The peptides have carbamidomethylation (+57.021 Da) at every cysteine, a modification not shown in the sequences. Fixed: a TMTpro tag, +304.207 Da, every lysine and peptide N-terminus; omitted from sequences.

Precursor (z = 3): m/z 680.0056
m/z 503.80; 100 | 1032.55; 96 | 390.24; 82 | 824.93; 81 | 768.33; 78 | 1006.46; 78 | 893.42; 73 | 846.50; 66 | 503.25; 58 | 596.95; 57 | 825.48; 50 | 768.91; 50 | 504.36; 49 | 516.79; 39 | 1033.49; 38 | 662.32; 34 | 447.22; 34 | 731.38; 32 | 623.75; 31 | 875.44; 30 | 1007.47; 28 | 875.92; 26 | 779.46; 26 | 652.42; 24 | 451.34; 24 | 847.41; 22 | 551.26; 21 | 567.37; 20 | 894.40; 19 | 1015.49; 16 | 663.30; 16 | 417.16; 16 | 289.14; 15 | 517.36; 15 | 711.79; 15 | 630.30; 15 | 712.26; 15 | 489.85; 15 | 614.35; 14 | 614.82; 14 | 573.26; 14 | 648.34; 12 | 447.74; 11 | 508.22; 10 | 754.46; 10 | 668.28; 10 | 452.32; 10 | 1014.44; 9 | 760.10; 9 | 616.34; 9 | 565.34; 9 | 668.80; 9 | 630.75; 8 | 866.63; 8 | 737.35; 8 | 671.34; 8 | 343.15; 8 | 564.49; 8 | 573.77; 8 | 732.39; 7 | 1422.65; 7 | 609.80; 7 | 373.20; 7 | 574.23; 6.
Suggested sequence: MDPMNIWDDIITNR (almost certain)
Mods: only the fixed ones; Precursor error: -1.7 ppm; Matched intensity: 66%; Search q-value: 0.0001; Neutral mass: 2036.995 Da
Fragment assignments:
mz,ion
289.14,y2
373.20,y3-17
390.24,y3
503.25,y4
503.80,b6(2+)
516.79,y8(2+)
551.26,b2
564.49,y9-18(2+)
573.26,y9(2+)
596.95,b7(2+)
616.34,y5
630.75,y10(2+)
648.34,b3
711.79,b9(2+)
731.38,y6
732.39,y6 M+1
768.33,b10(2+)
779.46,b4
824.93,b11(2+)
846.50,y7
847.41,y7 M+1
866.63,b12-18(2+)
875.92,b12(2+)
893.42,b5
894.40,b5 M+1
1006.46,b6
1007.47,b6 M+1
1015.49,y8-17
1032.55,y8
1033.49,y8 M+1
1422.65,b9

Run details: The biological material was derived from Homo sapiens. Recorded for this sample: material: cultured cells; mixed conditions: mesothelioma patient-derived cell lines 7T, 8T, 13T and healthy primary control cells. The enzyme used for digestion was trypsin. Precursors were fragmented using CID; instrument: Orbitrap Fusion Lumos. Fragments were measured at unit resolution, so match them within 0.5 m/z.